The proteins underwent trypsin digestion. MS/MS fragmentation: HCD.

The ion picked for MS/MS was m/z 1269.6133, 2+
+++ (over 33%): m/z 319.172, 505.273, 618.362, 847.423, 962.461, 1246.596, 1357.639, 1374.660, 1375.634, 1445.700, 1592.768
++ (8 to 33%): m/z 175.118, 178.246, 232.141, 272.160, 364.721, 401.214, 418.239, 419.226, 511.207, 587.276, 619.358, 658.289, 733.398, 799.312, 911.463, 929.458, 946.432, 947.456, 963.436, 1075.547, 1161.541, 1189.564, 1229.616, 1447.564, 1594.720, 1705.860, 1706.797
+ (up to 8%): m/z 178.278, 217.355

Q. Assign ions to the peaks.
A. 175.118 [y1+], 232.141 [y2+], 272.160 [b3+], 319.172 [y3+], 401.214 [b4-H2O+], 418.239 [y4+], 419.226 [b4+], 505.273 [y5+], 587.276 [b6-NH3+], 618.362 [y6+], 733.398 [y7+], 847.423 [y8+], 962.461 [y9+], 1075.547 [y10+], 1189.564 [y11+], 1246.596 [y12+], 1357.639 [y13-NH3+], 1374.660 [y13+], 1445.700 [y14+], 1592.768 [y15+], 1705.860 [y16+]

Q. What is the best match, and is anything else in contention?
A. SALFANDNLFAQGNIDNDLSVSGR (almost certain)

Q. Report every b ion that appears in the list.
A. b3 and b4.

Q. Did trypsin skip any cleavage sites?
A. None present.

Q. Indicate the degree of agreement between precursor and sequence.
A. Computed m/z 1269.6146, giving -1.0 ppm error.